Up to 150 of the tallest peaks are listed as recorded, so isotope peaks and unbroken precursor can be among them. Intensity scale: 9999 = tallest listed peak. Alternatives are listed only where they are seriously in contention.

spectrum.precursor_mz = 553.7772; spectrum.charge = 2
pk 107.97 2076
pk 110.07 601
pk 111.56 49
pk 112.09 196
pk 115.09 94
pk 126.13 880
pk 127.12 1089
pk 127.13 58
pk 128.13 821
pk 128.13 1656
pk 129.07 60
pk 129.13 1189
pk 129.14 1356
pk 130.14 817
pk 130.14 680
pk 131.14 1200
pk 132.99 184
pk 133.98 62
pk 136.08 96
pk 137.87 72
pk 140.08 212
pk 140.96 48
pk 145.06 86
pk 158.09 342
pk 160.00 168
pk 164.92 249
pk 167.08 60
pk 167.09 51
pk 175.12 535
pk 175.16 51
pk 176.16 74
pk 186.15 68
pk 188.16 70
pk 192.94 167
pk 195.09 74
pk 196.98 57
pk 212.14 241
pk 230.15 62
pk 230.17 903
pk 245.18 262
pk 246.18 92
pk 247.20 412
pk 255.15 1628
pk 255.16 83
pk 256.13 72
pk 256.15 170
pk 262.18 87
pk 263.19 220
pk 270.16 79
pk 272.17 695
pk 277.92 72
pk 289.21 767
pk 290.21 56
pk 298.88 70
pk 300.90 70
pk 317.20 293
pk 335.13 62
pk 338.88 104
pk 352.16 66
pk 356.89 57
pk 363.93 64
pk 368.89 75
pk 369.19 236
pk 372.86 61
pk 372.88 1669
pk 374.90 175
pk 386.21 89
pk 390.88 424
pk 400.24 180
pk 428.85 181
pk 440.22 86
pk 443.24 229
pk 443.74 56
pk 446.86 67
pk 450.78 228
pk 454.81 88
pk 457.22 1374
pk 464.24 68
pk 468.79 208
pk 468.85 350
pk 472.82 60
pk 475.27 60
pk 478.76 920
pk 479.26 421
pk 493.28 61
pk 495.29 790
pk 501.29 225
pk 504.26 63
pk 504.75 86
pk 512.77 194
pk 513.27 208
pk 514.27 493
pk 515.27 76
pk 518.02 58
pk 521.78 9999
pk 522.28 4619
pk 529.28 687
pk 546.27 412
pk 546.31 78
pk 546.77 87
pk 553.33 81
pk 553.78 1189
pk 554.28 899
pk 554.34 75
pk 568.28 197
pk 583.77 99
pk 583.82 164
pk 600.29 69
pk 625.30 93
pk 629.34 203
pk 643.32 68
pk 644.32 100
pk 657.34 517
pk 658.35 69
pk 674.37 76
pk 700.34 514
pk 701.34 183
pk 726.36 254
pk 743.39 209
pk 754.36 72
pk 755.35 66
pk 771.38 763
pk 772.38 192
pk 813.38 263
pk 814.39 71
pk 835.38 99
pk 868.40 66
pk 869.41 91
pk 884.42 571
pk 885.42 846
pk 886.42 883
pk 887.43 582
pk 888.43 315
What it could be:
  [TMT6plex]-SM[Oxidation]EQNPR - highly likely, 90%
Modifications: a TMT 6/10/11-plex tag on the N-terminus and oxidation on M2
Molecular formula: C41[13C]4H76N13[15N]O16S
Monoisotopic mass: 1105.5389 Da
Error: +0.9 ppm
Intensity explained: 62%
Cleavages seen: 6 of 6
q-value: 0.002
From protein: Myb-binding protein 1A (Mybbp1a, Q7TPV4)
Protein positions: 625-631
Taxon: Mus musculus
Neutral mass: 1105.540 Da
Assignments: 521.78 (precursor-CH4SO++) | 522.28 (precursor-CH4SO++ isotope) | 128.13 (reporter ion) | 255.15 (y2-NH3+) | 129.14 (reporter ion) | 131.14 (reporter ion) | 129.13 (reporter ion) | 553.78 (precursor++) | 127.12 (reporter ion) | 230.17 (tag ion) | 554.28 (precursor++ isotope) | 126.13 (reporter ion) | 128.13 (reporter ion) | 130.14 (reporter ion) | 289.21 (a1+) | 771.38 (b5-CH4SO+) | 272.17 (y2+) | 529.28 (b3-CH4SO+) | 130.14 (reporter ion) | 175.12 (y1+) | 657.34 (b4-CH4SO+) | 514.27 (y4+) | 158.09 (y1-NH3+) | 317.20 (b1+) | 726.36 (y6-CH4SO+) | 369.19 (y3-NH3+) | 112.09 (R-NH3 immonium) | 772.38 (b5-CH4SO+ isotope) | 400.24 (b2-CH4SO+) | 256.15 (y2-NH3+ isotope) | 835.38 (b5+) | 625.30 (y5-H2O+) | 386.21 (y3+) | 515.27 (y4+ isotope) | 658.35 (b4-CH4SO+ isotope) | 643.32 (y5+) | 464.24 (b2+) | 127.13 (reporter ion) | 290.21 (a1+ isotope)

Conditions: Source organism: Mus musculus. The protein sample was treated with trypsin for digestion. These are HCD spectra acquired on Q Exactive Plus.